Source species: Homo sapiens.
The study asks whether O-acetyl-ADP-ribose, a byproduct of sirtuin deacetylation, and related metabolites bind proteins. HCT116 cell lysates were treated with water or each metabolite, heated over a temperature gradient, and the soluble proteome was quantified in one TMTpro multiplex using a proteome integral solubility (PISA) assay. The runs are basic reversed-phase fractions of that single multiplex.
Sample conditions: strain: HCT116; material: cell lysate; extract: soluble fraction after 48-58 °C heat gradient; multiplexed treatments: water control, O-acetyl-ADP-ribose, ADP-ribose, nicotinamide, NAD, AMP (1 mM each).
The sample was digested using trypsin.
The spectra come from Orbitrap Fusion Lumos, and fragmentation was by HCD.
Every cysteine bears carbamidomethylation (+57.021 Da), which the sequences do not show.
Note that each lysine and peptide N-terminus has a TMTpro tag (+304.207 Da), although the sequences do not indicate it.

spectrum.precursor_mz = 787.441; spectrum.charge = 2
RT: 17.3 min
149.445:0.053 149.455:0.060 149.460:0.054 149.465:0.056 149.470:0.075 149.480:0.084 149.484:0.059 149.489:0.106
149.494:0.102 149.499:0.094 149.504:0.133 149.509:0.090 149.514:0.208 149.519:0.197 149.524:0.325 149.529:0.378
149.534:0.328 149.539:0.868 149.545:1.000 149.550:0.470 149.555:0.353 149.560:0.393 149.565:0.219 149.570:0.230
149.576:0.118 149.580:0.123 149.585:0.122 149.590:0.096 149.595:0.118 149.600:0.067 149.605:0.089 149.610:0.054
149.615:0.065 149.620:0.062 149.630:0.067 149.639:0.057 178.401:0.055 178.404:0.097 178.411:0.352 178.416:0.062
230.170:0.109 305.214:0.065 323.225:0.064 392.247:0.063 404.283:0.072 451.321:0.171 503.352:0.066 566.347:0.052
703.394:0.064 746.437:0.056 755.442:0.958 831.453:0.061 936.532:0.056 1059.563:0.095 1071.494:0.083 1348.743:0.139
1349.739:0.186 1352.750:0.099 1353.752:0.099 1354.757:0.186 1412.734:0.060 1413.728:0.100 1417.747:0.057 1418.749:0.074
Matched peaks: 451.32 -> y1 +K | 566.35 -> y2 +D | 936.53 -> y5 +EQL | 392.25 -> b1 +S | 703.39 -> b4-64 | 831.45 -> b5-64 | 1059.56 -> b7-64 | 755.44 -> precursor-64^2+ | 305.21 -> cleaved tag
Possible peptides:
- SM(ox)VEQLDK: probable
Formula: C55[13C]14H118N12[15N]4O22S | Share of listed intensity explained: 15% | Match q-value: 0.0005 | Source protein: BRCA2 and CDKN1A-interacting protein (BCCIP, Q9P287) | Organism: Homo sapiens | Observed mass: 1572.867 Da